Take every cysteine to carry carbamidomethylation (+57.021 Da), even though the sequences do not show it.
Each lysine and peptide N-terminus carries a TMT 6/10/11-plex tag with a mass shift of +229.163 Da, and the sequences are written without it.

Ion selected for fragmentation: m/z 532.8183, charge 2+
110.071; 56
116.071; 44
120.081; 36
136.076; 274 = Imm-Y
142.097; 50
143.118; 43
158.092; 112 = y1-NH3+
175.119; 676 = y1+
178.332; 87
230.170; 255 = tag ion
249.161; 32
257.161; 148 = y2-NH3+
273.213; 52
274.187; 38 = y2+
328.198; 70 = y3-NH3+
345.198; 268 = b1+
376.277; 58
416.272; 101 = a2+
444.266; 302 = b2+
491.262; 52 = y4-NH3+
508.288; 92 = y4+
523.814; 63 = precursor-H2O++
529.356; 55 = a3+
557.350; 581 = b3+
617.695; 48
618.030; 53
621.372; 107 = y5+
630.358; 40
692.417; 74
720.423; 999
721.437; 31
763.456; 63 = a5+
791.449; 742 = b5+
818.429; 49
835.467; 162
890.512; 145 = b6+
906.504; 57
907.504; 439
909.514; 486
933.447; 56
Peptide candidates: {"DVIYAVR": "99%"}
Modified residues: only the fixed ones
Formula: C46[13C]4H82N11[15N]O13
Monoisotopic mass: 1063.6229 Da
Backbone bonds with an ion: 5 of 6
Protein's organism: Homo sapiens
Measured neutral mass: 1063.622 Da
Order not fixed by the main ion series: Y4-A5

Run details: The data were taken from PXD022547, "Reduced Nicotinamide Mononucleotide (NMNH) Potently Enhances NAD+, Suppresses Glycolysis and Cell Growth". Sampled organism(s): Homo sapiens. The sample: material: cultured cells. Digestion protease: trypsin. Run on Orbitrap Fusion Lumos, fragmented with HCD.